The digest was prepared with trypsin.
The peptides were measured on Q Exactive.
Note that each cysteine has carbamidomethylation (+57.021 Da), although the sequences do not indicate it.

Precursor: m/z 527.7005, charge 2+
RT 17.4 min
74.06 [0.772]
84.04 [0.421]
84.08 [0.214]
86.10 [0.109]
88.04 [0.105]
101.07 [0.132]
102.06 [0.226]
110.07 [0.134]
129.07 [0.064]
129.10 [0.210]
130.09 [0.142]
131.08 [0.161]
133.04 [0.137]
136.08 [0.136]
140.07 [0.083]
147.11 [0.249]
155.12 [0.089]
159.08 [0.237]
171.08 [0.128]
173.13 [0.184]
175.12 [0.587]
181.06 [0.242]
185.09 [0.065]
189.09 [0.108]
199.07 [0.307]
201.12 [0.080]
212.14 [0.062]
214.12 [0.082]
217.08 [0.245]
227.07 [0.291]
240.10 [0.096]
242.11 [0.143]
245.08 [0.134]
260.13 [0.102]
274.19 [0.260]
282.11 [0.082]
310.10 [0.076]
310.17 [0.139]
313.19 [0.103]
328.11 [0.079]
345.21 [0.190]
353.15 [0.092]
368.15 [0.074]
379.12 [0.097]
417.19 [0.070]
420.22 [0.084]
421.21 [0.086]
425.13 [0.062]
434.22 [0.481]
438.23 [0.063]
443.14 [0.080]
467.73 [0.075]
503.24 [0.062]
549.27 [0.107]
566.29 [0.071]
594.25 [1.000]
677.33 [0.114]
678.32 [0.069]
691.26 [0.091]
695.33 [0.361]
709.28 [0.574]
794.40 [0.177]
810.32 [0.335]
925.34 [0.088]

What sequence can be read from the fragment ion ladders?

Since the precursor at m/z 527.7005 has charge 2+, its neutral mass is 1053.386 Da.

Starting from water plus a proton (19.018), the y series reads from the C-terminus:
y1 175.12: +156.10 = R
y2 274.19: +99.07 = V
y3 434.22: +160.03 = C(+57.02)
y4 594.25: +160.03 = C(+57.02)
y5 709.28: +115.03 = D
y6 810.32: +101.04 = T
y7 925.34: +115.02 = D
Delta mass, final y ion to intact peptide (MH+): 129.05 = E

Record: peptide EDTDCCVR, matched; mass 1053.386 Da, calculated.

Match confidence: very high, 99%
Fragment assignments:
175.12: y1
274.19: y2
434.22: y3
594.25: y4
709.28: y5
810.32: y6
925.34: y7
245.08: b2
417.19: y3-17
691.26: y5-18
227.07: b2-18
328.11: b3-18
443.14: b4-18
102.06: a1
217.08: a2
74.06: imm(T)
84.04: imm(E-18)
88.04: imm(D)
133.04: imm(C(cam))
Probably co-isolated: TGTVEQQYK (2+), giving y1 147.11, b2 159.08, y2 310.17, y3 438.23, y4 566.29, y5 695.33, y6 794.40